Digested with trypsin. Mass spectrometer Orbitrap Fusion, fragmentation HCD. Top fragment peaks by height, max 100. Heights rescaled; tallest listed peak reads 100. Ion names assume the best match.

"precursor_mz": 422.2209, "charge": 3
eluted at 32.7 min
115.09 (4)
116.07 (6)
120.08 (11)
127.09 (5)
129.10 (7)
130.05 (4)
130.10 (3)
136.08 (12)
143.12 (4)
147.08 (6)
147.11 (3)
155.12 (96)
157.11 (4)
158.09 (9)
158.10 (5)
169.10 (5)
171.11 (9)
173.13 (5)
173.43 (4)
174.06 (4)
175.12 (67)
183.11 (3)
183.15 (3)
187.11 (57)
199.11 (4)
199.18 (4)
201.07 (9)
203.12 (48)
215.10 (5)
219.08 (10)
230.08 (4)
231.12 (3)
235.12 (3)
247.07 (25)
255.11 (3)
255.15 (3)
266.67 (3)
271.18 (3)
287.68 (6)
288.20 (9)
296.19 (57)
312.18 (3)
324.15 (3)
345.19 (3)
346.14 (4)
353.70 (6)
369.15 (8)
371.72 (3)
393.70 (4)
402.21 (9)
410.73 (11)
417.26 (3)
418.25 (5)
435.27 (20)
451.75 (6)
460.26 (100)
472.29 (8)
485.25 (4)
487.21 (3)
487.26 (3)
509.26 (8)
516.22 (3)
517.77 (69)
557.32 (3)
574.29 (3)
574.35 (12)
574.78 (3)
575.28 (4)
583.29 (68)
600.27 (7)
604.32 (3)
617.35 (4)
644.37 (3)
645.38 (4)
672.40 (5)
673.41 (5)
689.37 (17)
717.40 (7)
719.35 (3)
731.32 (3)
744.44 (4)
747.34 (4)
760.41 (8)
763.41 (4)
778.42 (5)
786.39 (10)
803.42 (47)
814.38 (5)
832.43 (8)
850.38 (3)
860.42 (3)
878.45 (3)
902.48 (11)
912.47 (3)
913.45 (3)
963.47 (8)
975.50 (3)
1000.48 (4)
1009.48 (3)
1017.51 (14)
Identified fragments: 120.08 = immonium F | 157.11 = y(1)-H2O | 158.09 = y(1)-NH3 | 175.12 = y(1) | 187.11 = internal DV-CO | 203.12 = a(2) | 215.10 = internal DV | 219.08 = internal MD-CO | 230.08 = internal ND | 231.12 = b(2) | 247.07 = internal MD | 271.18 = y(2)-NH3 | 287.68 = y(4)-NH3++ | 288.20 = y(2) | 296.19 = y(4)++ | 345.19 = y(5)-NH3++ | 346.14 = b(3) | 353.70 = y(5)++ | 402.21 = y(6)-NH3++ | 410.73 = y(6)++ | 417.26 = y(3)-H2O | 418.25 = y(3)-NH3 | 435.27 = y(3) | 451.75 = y(7)-NH3++ | 460.26 = y(7)++ | 485.25 = internal VNDR | 509.26 = y(8)-NH3++ | 517.77 = y(8)++ | 574.29 = y(9)-H2O++ | 574.35 = y(4)-NH3 | 574.78 = y(9)-NH3++ | 575.28 = y(9)-NH3++ isotope | 583.29 = y(9)++ | 689.37 = y(5)-NH3 | 803.42 = y(6)-NH3 | 902.48 = y(7)-NH3 | 1017.51 = y(8)-NH3
Proposed sequence: VMDVNDRFLR (99%)
Matched intensity: 66%; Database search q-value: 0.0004; Observed mass: 1263.641 Da